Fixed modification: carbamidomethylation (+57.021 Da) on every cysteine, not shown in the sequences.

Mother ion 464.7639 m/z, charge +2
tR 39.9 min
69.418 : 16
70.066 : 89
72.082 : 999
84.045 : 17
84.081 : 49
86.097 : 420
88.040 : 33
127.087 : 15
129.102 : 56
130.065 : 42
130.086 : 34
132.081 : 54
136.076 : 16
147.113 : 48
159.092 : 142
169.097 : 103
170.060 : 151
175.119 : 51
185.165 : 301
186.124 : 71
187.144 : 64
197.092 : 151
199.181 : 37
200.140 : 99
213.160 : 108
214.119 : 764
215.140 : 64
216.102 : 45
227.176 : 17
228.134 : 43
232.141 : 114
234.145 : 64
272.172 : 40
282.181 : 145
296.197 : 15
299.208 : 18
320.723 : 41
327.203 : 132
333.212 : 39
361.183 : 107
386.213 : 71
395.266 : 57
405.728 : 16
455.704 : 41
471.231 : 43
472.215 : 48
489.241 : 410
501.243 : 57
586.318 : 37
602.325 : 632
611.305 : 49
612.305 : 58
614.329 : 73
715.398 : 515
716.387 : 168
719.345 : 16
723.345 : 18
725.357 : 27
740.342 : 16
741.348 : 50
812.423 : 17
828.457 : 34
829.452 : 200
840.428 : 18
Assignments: 175.119 (y1 +R), 232.141 (y2 +G), 361.183 (y3 +E), 489.241 (y4 +Q), 602.325 (y5 +L), 829.452 (y7 +NI), 214.119 (b2 +VN), 327.203 (b3 +I), 471.231 (y4-H2O), 472.215 (y4-NH3), 812.423 (y7-NH3), 197.092 (b2-NH3), 186.124 (a2), 299.208 (a3), 199.181 (int. IL-CO), 200.140 (int. NI-CO), 227.176 (int. IL), 228.134 (int. NI), 72.082 (imm V), 84.045 (imm E-H2O), 86.097 (imm L/I)
Rank 1: VNILQEGR
Match confidence: 99%
PTMs: none; Calculated monoisotopic mass: 927.5138 Da; Explained intensity: 59%; Bonds covered: 7 of 7; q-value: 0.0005; Precursor neutral mass: 927.513 Da; Order taken from the database: none

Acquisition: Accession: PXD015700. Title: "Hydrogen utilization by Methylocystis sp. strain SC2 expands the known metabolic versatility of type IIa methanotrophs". Sample species: Methylocystis hydrogenophila. Experimental condition: strain: SC2; material: cells. Enzymatic digestion was performed using trypsin. MS/MS acquired on Q Exactive.